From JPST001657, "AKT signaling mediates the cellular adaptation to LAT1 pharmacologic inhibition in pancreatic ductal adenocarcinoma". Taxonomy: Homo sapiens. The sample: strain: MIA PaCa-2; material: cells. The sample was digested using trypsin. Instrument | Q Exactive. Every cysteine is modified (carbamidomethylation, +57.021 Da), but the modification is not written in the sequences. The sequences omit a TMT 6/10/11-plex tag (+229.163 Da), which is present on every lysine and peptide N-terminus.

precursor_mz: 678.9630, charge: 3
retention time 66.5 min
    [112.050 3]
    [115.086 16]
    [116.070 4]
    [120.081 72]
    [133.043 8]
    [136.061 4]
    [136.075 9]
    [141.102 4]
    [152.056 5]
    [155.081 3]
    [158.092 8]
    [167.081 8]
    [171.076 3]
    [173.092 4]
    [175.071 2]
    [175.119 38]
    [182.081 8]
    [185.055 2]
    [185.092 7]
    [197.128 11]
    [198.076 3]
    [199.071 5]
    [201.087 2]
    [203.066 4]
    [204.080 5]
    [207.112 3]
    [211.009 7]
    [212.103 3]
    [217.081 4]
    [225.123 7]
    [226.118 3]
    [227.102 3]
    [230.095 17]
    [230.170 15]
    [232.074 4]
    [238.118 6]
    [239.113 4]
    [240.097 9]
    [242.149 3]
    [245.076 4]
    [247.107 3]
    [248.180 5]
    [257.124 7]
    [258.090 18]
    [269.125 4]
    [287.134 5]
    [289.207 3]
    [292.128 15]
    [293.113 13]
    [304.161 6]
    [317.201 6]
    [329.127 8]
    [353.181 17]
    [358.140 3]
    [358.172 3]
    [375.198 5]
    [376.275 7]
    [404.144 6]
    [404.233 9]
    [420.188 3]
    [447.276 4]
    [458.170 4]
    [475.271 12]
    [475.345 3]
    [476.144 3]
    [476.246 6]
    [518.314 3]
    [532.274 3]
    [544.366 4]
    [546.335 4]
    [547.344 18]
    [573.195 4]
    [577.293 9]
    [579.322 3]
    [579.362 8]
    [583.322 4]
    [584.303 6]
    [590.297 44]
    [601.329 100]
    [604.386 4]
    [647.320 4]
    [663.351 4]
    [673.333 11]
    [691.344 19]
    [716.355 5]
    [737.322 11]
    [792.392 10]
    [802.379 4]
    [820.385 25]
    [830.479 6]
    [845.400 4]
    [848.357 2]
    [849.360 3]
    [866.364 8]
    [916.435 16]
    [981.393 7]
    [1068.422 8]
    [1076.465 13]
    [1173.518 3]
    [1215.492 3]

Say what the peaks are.
175.119	y1+ +R
304.161	y2+ +E
375.198	y3+ +A
476.246	y4+ +T
577.293	y5+ +T
737.322	y6+ +C
866.364	y7+ +E
981.393	y8+ +D
1068.422	y9+ +S
1215.492	y10+ +F
317.201	b1+ +S
404.233	b2+ +S
475.271	b3+ +A
590.297	b4+ +D
691.344	b5+ +T
820.385	b6+ +E
158.092	y1-NH3+
287.134	y2-NH3+
358.172	y3-NH3+
848.357	y7-H2O+
673.333	b5-H2O+
802.379	b6-H2O+
289.207	a1+
447.276	a3+
663.351	a5+
792.392	a6+
120.081	imm F
133.043	imm C(cam)
230.170	tag ion
849.360	y7-H2O+ iso1

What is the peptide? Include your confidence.
SSADTEFSDECTTAER
P(correct): 99%
Next best: nothing close

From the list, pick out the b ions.
b1, b2, b3, b4, b5 and b6.

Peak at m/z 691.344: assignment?
For m/z 691.344, the assignment is b5+: the first 5 residues (SSADT), charge 1+.

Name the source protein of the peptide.
3'-5' RNA helicase YTHDC2 (YTHDC2, Q9H6S0), residues 1201 to 1216.